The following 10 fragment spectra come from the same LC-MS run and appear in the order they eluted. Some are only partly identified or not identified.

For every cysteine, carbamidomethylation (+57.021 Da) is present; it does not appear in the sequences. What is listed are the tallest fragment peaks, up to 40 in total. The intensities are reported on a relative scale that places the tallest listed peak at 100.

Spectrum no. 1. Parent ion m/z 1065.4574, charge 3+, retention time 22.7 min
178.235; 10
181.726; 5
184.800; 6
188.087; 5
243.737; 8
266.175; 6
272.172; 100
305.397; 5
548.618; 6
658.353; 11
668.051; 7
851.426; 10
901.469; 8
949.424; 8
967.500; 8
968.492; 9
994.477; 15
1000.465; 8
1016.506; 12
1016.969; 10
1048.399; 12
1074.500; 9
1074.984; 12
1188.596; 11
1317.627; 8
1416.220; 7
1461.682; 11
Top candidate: KLSSS(+79.97)ES(+79.97)PAPDTGSSAASGEADTSRPGTQQK (10%); or KLSS(+79.97)SES(+79.97)PAPDTGSSAASGEADTSRPGTQQK (10%); or KLS(+79.97)SSES(+79.97)PAPDTGSSAASGEADTSRPGTQQK (5%); or KLSSSES(+79.97)PAPDTGSS(+79.97)AASGEADTSRPGTQQK (5%)
Marked peaks under the best match: y6+ at 658.353 | y8+ at 901.469 | y21-H2O++ at 1016.969 | y22++ at 1074.500 | y11+ at 1188.596 | y12+ at 1317.627 | y14+ at 1461.682

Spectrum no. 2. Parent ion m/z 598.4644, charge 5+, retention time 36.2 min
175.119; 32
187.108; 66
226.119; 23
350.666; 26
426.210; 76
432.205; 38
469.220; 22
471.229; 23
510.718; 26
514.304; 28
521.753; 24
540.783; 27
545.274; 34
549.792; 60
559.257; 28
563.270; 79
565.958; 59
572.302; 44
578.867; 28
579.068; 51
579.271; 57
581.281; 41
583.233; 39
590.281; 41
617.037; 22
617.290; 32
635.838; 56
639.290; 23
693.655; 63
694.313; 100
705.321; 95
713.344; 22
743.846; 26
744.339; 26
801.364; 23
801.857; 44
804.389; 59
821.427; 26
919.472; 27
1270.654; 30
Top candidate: RGPDHHFS(+79.97)GSTKDVSEETHVCLPCR (50%); or RGPDHHFSGS(+79.97)TKDVSEETHVCLPCR (35%); or RGPDHHFSGST(+79.97)KDVSEETHVCLPCR (15%)
Marked peaks under the best match: y1+ at 175.119 | b6++ at 350.666 | b4+ at 426.210 | y3+ at 432.205 | y7++ at 471.229 | y8++ at 521.753 | b5+ at 563.270 | precursor-H3PO4^5 at 578.867 | precursor-H3PO4^5 isotope at 579.068 | precursor-H3PO4^5 2nd isotope at 579.271 | y11++ at 694.313 | y5+ at 705.321 | y12++ at 743.846 | y13++ at 801.364 | y6+ at 804.389

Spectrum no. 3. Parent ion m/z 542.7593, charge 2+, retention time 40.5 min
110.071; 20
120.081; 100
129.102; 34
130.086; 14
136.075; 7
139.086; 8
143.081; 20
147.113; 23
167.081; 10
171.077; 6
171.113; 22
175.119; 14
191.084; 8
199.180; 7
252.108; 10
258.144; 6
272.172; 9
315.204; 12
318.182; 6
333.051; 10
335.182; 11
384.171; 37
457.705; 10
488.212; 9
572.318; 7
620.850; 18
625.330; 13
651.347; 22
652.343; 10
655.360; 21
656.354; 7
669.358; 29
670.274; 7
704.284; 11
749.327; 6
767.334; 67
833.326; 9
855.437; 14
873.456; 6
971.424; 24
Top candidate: IGFPSTS(+79.97)PAK (75%); or IGFPST(+79.97)SPAK (10%); or IGFPS(+79.97)TSPAK (10%)
Marked peaks under the best match: immonium F at 120.081 | y1-H2O+ at 129.102 | y1-NH3+ at 130.086 | y1+ at 147.113 | b2+ at 171.113 | y3+ at 315.204 | b3+ at 318.182 | y7-H3PO4++ at 335.182 | y7++ at 384.171 | y8++ at 457.705 | y7-H3PO4+ at 669.358 | y7-H2O+ at 749.327 | y7+ at 767.334 | y9-H3PO4+ at 873.456 | y9+ at 971.424

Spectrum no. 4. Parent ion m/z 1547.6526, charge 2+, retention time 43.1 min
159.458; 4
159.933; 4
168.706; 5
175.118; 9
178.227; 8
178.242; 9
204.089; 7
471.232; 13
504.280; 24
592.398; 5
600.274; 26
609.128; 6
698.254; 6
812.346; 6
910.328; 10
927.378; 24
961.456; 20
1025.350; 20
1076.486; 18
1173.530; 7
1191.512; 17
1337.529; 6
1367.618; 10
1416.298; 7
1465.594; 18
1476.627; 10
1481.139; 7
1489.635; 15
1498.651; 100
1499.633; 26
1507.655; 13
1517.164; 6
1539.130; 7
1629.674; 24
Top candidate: TSRGS(+79.97)EPDDAQLQPPEDDDVNEDTVER (45%); or TS(+79.97)RGSEPDDAQLQPPEDDDVNEDTVER (40%)
Marked peaks under the best match: y1+ at 175.118 | b5-H3PO4+ at 471.232 | y4+ at 504.280 | b6-H3PO4+ at 600.274 | b6+ at 698.254 | b8-H3PO4+ at 812.346 | b8+ at 910.328 | b9-H3PO4+ at 927.378 | y8+ at 961.456 | b9+ at 1025.350 | y9+ at 1076.486 | y10+ at 1191.512 | b12+ at 1337.529 | b13-H3PO4+ at 1367.618 | b13+ at 1465.594 | precursor-H3PO4++ at 1498.651 | precursor-NH3++ at 1539.130 | y14+ at 1629.674

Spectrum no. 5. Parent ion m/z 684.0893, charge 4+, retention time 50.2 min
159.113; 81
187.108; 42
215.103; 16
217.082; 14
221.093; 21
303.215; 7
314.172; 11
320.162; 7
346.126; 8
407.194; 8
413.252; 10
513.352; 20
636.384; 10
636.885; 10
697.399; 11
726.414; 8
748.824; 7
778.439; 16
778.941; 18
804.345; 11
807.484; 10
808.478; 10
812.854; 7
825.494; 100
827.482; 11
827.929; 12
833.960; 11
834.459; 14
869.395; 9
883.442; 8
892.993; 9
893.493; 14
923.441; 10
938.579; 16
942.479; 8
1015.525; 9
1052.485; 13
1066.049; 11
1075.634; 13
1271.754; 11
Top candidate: SVYGVTDETQSQS(+79.97)PVHIPSQPIRK (70%); or SVYGVTDETQS(+79.97)QSPVHIPSQPIRK (20%)
Marked peaks under the best match: a2+ at 159.113 | b2+ at 187.108 | internal TD at 217.082 | internal YG at 221.093 | y2+ at 303.215 | internal VYG at 320.162 | internal TDE at 346.126 | b4+ at 407.194 | y7++ at 413.252 | y4+ at 513.352 | y11++ at 636.384 | y11++ isotope at 636.885 | y14-H3PO4++ at 778.439 | y14-H3PO4++ isotope at 778.941 | y7-H2O+ at 807.484 | y7+ at 825.494 | y16-H3PO4++ at 892.993 | y16-H3PO4++ isotope at 893.493 | y8+ at 938.579 | y9+ at 1075.634 | y11+ at 1271.754

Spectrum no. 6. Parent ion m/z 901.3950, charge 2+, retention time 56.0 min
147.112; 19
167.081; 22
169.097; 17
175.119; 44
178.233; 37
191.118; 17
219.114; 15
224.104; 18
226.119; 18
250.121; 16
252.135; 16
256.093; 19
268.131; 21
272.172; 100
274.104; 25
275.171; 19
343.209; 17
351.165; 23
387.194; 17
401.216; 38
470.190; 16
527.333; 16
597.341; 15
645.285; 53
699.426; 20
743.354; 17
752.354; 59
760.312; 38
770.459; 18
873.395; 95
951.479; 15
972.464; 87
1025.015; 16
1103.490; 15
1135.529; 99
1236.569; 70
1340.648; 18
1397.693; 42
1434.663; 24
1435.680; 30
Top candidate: VTS(+79.97)PTTYVLDEDEPR (85%)
Matched intensity: 55%
Marked peaks: y1+ at 175.119 | y2+ at 272.172 | y3+ at 401.216 | y5+ at 645.285 | y13-H3PO4++ at 752.354 | y6+ at 760.312 | y7+ at 873.395 | y8+ at 972.464 | y9+ at 1135.529 | y10+ at 1236.569 | y12+ at 1434.663

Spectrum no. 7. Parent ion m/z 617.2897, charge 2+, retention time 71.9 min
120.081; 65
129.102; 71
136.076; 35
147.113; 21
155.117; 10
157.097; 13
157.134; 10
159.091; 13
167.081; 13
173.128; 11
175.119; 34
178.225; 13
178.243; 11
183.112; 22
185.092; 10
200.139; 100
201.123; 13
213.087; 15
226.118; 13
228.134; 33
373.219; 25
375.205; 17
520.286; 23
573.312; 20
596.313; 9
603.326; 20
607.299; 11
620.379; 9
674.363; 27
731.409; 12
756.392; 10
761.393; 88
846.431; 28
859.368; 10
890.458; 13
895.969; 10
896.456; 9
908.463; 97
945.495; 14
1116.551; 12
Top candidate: NLFSAT(+79.97)FPTR (95%)
Matched intensity: 54%
Marked peaks: immonium F at 120.081 | y1+ at 175.119 | a2+ at 200.139 | b2+ at 228.134 | y3+ at 373.219 | b3+ at 375.205 | y4+ at 520.286 | y5-H3PO4+ at 603.326 | y6-H3PO4+ at 674.363 | y7-H3PO4+ at 761.393 | y7+ at 859.368 | y8-H3PO4+ at 908.463

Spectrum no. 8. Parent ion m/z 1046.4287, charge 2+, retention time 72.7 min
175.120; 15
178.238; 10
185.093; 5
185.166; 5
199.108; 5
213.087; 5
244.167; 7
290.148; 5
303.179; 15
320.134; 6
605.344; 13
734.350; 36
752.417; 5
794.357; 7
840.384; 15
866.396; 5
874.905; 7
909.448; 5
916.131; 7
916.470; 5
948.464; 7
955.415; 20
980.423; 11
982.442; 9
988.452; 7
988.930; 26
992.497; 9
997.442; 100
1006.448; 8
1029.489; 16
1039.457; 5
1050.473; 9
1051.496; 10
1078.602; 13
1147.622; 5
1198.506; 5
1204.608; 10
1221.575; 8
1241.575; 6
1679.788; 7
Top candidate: NMS(+79.97)PDLRQDFNMMEQR (90%)
Matched intensity: 50%
Marked peaks: y1+ at 175.120 | internal PD-CO at 185.093 | internal PD at 213.087 | y2+ at 303.179 | y11++ at 734.350 | y13++ at 840.384 | y14-H3PO4++ at 874.905 | y7+ at 955.415 | precursor-H3PO4++ at 997.442 | b9-H3PO4+ at 1039.457 | y9+ at 1198.506 | y13+ at 1679.788

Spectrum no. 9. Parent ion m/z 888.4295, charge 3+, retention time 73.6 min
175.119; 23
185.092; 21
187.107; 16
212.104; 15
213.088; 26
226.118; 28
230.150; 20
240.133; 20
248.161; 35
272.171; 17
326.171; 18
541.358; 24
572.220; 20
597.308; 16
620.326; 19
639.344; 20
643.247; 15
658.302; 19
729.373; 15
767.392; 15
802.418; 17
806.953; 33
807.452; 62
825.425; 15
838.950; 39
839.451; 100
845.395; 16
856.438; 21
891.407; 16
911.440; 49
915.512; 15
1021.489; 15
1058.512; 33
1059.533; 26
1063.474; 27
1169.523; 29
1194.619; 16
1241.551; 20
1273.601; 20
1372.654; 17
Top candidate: KLGGDVS(+79.97)PTQIDVSQFGSFKEDTK (85%)
Matched intensity: 30%
Marked peaks: y2-H2O+ at 230.150 | y2+ at 248.161 | b12-H3PO4++ at 597.308 | y5+ at 620.326 | b7-H3PO4+ at 639.344 | y6+ at 767.392 | b17-H3PO4++ at 856.438 | y8+ at 911.440 | y9+ at 1058.512 | b10+ at 1063.474 | y11+ at 1273.601 | y12+ at 1372.654

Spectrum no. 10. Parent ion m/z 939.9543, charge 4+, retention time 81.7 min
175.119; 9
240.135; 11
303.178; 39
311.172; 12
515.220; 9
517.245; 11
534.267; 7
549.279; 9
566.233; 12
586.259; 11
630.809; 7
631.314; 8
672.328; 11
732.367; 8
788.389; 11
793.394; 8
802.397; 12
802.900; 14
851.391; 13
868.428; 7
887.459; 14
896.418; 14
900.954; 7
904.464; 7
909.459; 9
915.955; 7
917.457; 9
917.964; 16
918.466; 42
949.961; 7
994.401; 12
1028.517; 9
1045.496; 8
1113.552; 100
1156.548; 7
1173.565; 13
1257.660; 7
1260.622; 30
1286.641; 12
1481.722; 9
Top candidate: DRSSS(+79.97)APNVHINTIEPVNIDEKFPEVELQDQR (35%); or DRSS(+79.97)SAPNVHINTIEPVNIDEKFPEVELQDQR (30%); or DRS(+79.97)SSAPNVHINTIEPVNIDEKFPEVELQDQR (25%)
Marked peaks under the best match: y1+ at 175.119 | y2+ at 303.178 | internal PNV at 311.172 | b5-H3PO4+ at 515.220 | b10-H3PO4++ at 517.245 | b10++ at 566.233 | b6-H3PO4+ at 586.259 | y10++ at 630.809 | y10++ isotope at 631.314 | y6+ at 788.389 | b15-H3PO4++ at 802.397 | b15-H3PO4++ isotope at 802.900 | b15++ at 851.391 | y7+ at 887.459 | b9-H3PO4+ at 896.418 | b9+ at 994.401 | y17++ at 1028.517 | y9+ at 1113.552 | y10+ at 1260.622

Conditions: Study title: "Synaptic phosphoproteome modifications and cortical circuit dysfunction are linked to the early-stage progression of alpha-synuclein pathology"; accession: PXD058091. Sample from Mus musculus. Sample details: strain: C57; material: sensorimotor cortex homogenate; treatment: monomeric alpha-synuclein (control); time: 3 months post-injection; extract: phosphopeptide enrichment (PolyMAC). Proteins were digested with trypsin. MS2 spectra: HCD, acquired on Orbitrap Fusion Lumos.